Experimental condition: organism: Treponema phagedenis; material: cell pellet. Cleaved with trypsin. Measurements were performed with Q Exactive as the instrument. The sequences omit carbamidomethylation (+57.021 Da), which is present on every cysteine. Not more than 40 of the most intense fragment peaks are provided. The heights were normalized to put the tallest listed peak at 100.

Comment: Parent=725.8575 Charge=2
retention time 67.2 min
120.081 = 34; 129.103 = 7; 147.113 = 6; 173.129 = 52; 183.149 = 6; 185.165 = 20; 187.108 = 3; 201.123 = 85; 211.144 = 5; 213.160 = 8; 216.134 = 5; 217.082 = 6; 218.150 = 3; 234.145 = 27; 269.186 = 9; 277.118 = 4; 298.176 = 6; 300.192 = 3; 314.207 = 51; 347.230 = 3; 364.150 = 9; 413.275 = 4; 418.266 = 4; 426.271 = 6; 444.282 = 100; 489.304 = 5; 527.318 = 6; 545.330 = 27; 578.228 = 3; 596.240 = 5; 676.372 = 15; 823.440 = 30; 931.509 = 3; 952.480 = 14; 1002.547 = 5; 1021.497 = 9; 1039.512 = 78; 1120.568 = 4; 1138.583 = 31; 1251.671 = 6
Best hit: DGFEADDVIASIAK (probable, 90%)
Modifications: none
Elemental formula: C63H99N15O24
Share of listed intensity explained: 29%
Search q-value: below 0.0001
Protein: DNA polymerase I (polA, A0A0B7H286)
Residues: 109-122
Observed mass: 1449.700 Da
Residues whose order the peaks leave open: D1-E4, D6-I9, S11-I12
Explained peaks:
120.081 = 34 (imm F); 129.103 = 7 (y1-18); 147.113 = 6 (y1); 173.129 = 52 (?); 183.149 = 6 (?); 185.165 = 20 (?); 187.108 = 3 (?); 201.123 = 85 (y2-17); 211.144 = 5 (?); 213.160 = 8 (?); 216.134 = 5 (?); 217.082 = 6 (?); 218.150 = 3 (y2); 234.145 = 27 (?); 269.186 = 9 (?); 277.118 = 4 (?); 298.176 = 6 (?); 300.192 = 3 (?); 314.207 = 51 (y3-17); 347.230 = 3 (?); 364.150 = 9 (?); 413.275 = 4 (?); 418.266 = 4 (y4); 426.271 = 6 (?); 444.282 = 100 (?); 489.304 = 5 (y5); 527.318 = 6 (?); 545.330 = 27 (?); 578.228 = 3 (?); 596.240 = 5 (?); 676.372 = 15 (?); 823.440 = 30 (?); 931.509 = 3 (y9); 952.480 = 14 (?); 1002.547 = 5 (y10); 1021.497 = 9 (?); 1039.512 = 78 (?); 1120.568 = 4 (?); 1138.583 = 31 (?); 1251.671 = 6 (?)
Likely interfering peptide: SLLVSEFMTPISK [z=2] - y2 at 234.145; y3 at 347.230; b4 at 413.275; y4 at 444.282; y5 at 545.330; y6 at 676.372; y7 at 823.440; y8 at 952.480; y9 at 1039.512; y10 at 1138.583; y11 at 1251.671